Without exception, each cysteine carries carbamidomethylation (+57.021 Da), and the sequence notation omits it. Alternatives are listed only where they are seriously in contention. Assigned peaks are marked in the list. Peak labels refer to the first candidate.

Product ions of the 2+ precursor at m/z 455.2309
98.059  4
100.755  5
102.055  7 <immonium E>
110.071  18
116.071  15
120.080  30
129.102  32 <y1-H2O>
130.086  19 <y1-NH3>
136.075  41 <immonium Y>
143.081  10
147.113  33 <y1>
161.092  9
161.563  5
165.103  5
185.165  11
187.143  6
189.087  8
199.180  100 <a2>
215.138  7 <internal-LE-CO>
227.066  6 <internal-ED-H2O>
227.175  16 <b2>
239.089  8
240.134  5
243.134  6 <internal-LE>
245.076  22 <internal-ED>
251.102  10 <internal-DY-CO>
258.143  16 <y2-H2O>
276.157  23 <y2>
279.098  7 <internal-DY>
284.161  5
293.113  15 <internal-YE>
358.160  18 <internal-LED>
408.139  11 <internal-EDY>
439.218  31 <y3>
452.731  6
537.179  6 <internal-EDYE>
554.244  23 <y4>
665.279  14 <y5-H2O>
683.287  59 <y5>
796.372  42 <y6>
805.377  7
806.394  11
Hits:
#1 LLEDYEK (99%)
PTMs: none | Calculated monoisotopic mass: 908.4491 Da | Matched intensity: 77%

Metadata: Experimental condition: organism: Plasmodium falciparum. The enzyme used for digestion was trypsin. Fragmentation type: HCD.